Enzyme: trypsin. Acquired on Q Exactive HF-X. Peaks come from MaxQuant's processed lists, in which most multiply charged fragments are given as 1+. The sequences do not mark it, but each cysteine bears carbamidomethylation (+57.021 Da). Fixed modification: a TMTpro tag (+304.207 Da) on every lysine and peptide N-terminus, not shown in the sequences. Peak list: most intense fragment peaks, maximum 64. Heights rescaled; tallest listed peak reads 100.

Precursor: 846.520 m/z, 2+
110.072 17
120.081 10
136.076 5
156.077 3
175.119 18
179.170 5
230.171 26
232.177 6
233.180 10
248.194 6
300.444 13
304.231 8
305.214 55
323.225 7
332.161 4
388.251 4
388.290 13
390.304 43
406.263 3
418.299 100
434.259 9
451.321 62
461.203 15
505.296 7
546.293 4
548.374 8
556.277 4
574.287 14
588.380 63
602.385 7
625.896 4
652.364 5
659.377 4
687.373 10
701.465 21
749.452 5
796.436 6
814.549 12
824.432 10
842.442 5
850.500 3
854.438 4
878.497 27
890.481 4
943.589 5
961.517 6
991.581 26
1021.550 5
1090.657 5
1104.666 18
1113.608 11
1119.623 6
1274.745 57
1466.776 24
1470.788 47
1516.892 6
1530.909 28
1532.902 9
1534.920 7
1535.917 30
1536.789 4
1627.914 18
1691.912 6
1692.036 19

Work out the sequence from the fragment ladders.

Converting the precursor at m/z 846.520 (2+) to neutral mass gives 1691.025 Da.

y series read C-terminus first; origin at water plus a proton (19.018):
y1 451.321: +432.303 = K(+304.21)
y2 588.380: +137.059 = H
y3 701.465: +113.085 = L/I
y4 814.549: +113.084 = L/I
y5 943.589: +129.040 = E
y6 1090.657: +147.068 = F
y8 1274.745: +184.088 = a gap (could be P + S, in either order)
What remains between the final y ion and the whole peptide (MH+)? 417.29 = L/I with the terminal +304.21

b ions read from the N-terminal end; the starting point is a proton (1.007):
b1 418.299: +417.292 = L/I with the terminal +304.21
b3 602.385: +184.086 = a gap (could be P + S, in either order)
b4 749.452: +147.067 = F
b5 878.497: +129.045 = E
b6 991.581: +113.084 = L/I
b7 1104.666: +113.085 = L/I
Final b -> MH+ less water: 569.36 = a gap (could be H + K(+304.21), in either order)

These steps get as far as L[gap 184.086]FELLHK, leaving the gaps open. Read L as L or I.

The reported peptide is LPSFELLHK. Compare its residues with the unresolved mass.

PS accounts for the 184.086 gap (calc. 184.085).
Calculated mass 1691.027 Da; observed 1691.025 Da.

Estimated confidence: 99%
Ion assignments:
y1 451.321
y2 588.380
y3 701.465
y4 814.549
y5 943.589
y6 1090.657
y8 1274.745
b1 418.299
b3 602.385
b4 749.452
b5 878.497
b6 991.581
b7 1104.666
a1 390.304
a5 850.500
precursor 1692.036
PSF internal 332.161
PSFE internal 461.203
PSFEL internal 574.287
PSFELL internal 687.373
imm(H) 110.072
imm(F) 120.081
intact tag 305.214